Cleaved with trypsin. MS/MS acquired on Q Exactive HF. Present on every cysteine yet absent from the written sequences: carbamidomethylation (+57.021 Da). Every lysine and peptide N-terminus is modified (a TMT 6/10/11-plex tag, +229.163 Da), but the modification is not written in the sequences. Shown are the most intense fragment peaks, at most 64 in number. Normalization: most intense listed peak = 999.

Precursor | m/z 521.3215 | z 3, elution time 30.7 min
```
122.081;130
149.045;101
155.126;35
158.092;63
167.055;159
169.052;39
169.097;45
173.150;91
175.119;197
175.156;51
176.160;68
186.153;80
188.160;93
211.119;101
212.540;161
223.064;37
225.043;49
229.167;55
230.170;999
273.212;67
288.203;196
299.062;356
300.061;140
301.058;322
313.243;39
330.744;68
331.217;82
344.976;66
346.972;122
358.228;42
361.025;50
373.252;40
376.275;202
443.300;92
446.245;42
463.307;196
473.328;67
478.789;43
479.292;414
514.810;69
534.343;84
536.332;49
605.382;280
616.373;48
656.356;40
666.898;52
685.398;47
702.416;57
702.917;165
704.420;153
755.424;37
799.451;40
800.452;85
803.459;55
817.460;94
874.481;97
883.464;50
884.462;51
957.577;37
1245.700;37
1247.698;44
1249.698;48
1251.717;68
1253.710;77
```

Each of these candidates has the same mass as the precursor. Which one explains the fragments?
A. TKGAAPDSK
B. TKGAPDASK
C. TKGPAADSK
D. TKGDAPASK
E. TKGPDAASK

Answer: E
Matched b and y ions: 7 for A, 9 for B, 7 for C, 9 for D and 12 for E.

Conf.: almost certain, 99%
Annotation:
230.170 → cleaved tag
479.292 → b(5)++
605.382 → y(4)+
376.275 → y(1)+
463.307 → y(2)+
874.481 → y(7)+
817.460 → y(6)+
534.343 → y(3)+
331.217 → b(1)+
514.810 → b(6)++
616.373 → y(8)++
799.451 → y(6)-H2O+
373.252 → b(3)++
957.577 → b(5)+